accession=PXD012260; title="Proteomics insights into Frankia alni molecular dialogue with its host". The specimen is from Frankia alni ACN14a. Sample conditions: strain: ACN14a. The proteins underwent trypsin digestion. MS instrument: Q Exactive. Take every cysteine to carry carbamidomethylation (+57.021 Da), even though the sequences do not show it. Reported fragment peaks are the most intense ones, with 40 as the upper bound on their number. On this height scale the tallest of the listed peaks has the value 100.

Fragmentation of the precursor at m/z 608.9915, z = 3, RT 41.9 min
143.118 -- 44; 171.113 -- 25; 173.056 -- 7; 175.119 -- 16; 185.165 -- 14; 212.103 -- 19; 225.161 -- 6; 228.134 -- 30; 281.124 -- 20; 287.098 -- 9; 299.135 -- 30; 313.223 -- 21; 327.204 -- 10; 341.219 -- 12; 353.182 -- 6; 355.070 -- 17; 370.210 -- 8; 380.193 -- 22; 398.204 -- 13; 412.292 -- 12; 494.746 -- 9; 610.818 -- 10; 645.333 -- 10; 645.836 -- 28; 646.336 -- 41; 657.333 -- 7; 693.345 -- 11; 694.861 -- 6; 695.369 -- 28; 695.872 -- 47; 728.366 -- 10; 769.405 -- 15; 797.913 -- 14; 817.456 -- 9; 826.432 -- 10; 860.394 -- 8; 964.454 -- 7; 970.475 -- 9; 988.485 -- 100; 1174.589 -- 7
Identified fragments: 657.333 is y6, 728.366 is y7 +A, 988.485 is y9 +PY, 494.746 is y9++, 1174.589 is y11 +SV, 693.345 is y13++ +PN, 171.113 is b2 +GL, 228.134 is b3 +G, 341.219 is b4 +L, 970.475 is y9-H2O, 143.118 is a2, 313.223 is a4, 281.124 is int. PNS-H2O, 299.135 is int. PNS, 398.204 is int. VPNS
Rank 1: GLGLVPNSVPYANATSHK (90%)
Chemical formula: C81H129N23O25
Theoretical neutral mass: 1823.9530 Da
Mass error: -0.2 ppm
Explained intensity: 48%
Bonds covered: 8 of 17
Protein: non-specific serine/threonine protein kinase (FRAAL6755, Q0RB10)
Species: Frankia alni
Observed mass: 1823.953 Da
Residues the ladder does not order: G1-L2, P6-N7, S8-V9, P10-Y11, N13-K18